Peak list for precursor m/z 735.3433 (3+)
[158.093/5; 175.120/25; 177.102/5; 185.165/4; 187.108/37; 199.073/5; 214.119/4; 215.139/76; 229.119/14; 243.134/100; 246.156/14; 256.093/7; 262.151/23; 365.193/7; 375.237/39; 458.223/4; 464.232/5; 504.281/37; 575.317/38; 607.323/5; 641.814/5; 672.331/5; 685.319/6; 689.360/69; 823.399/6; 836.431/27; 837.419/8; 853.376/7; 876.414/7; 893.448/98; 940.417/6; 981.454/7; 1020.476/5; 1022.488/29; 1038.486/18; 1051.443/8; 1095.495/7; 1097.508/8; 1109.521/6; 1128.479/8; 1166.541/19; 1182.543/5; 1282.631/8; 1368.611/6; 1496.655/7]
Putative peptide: IEIGGHTDSQGSEGFNAELSR
Conf.: confident
Elemental formula: C91H142N28O36 | Error: -2.8 ppm | Intensity explained: 81% | Protein's organism: Paracoccus denitrificans | Residues whose order the peaks leave open: I1-E2, I3-H6, S9-Q10
Peak assignments: {"158.09": "y1-NH3", "175.12": "y1", "215.14": "a2", "243.13": "b2", "262.15": "y2", "365.19": "int. IGGH", "375.24": "y3", "504.28": "y4", "575.32": "y5", "607.32": "b6", "672.33": "y6-NH3", "689.36": "y6", "823.40": "b8", "836.43": "y7", "876.41": "y8-NH3", "893.45": "y8", "981.45": "y19^2+", "1020.48": "b10-H2O", "1022.49": "y9", "1038.49": "b10", "1095.50": "b11", "1109.52": "y10", "1166.54": "y11", "1182.54": "b12", "1368.61": "b14", "1496.66": "y14"}

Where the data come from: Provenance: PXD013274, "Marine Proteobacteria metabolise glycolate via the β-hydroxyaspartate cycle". organism=Paracoccus denitrificans PD1222. The sample: strain: PD1222; material: cells; time: mid-exponential phase; extract: SDS lysate, tryptic peptides (SP3). Proteolysis was carried out with trypsin. Acquisition was done on Q Exactive.